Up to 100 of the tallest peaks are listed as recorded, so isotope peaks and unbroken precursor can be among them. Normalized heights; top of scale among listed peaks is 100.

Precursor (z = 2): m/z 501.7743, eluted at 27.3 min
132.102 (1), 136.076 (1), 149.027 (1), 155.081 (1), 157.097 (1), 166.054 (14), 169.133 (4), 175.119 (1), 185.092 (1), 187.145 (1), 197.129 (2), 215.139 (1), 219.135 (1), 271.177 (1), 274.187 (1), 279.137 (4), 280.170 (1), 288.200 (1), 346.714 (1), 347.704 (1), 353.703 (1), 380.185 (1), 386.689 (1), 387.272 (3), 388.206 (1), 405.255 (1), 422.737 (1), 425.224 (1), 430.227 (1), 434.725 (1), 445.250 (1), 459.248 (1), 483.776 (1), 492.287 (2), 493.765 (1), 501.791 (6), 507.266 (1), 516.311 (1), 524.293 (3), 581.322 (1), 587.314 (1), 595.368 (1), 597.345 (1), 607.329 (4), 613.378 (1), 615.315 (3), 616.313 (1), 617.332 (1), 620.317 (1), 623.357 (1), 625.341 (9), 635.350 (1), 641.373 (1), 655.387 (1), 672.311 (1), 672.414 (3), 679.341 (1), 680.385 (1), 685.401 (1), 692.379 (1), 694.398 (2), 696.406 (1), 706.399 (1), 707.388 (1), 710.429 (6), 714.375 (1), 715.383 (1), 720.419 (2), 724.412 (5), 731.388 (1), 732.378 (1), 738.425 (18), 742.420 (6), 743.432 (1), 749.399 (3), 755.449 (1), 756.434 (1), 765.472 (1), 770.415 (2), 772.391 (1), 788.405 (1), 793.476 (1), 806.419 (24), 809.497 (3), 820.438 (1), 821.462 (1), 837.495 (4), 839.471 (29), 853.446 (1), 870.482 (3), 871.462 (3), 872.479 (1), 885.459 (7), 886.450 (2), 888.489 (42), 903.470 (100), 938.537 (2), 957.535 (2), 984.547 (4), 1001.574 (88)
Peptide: VPGNRVTIM[Oxidation] (0.95)
Modifications: oxidation on M9
Calculated mass: 1001.5328 Da
Error: +1.2 ppm
Share of listed intensity explained: 51%
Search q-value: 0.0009
From protein: DNA replication licensing factor MCM5 (MCM5, P33992)
Protein's organism: Homo sapiens
Observed mass: 1001.534 Da
Order taken from the database: none
Fragment ions: 903.470 y8+, 839.471 y8-CH4SO+, 806.419 y7+, 166.054 y1+, 625.341 PGNRVT internal, 885.459 y8-H2O+, 742.420 y7-CH4SO+, 724.412 b7+, 837.495 b8+, 169.133 a2+, 279.137 y2+, 809.497 a8+, 749.399 y6+, 524.293 b5+, 197.129 b2+, 886.450 y8-NH3+, 788.405 y7-H2O+, 215.139 y2-CH4SO+, 380.185 y3+, 425.224 PGNR internal, 155.081 PG internal, 635.350 y5+, 623.357 b6+, 706.399 b7-H2O+, 707.388 b7-NH3+, 732.378 y6-NH3+, 685.401 y6-CH4SO+, 595.368 a6+, 731.388 y6-H2O+, 353.703 b7-H2O++, 507.266 b5-NH3+

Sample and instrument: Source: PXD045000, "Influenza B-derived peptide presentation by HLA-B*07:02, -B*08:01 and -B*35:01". The material is from Homo sapiens. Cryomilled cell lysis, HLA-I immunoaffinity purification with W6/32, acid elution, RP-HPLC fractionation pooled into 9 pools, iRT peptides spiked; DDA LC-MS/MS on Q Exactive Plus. Conditions of this sample: strain: C1R.B*07:02; material: B-lymphoblastoid cells; genotype: transfected with HLA-B*07:02; treatment: uninfected; extract: HLA class I peptides immunopurified with W6/32 antibody; fraction: pool 4. Which protease was used? None; the peptides were measured undigested.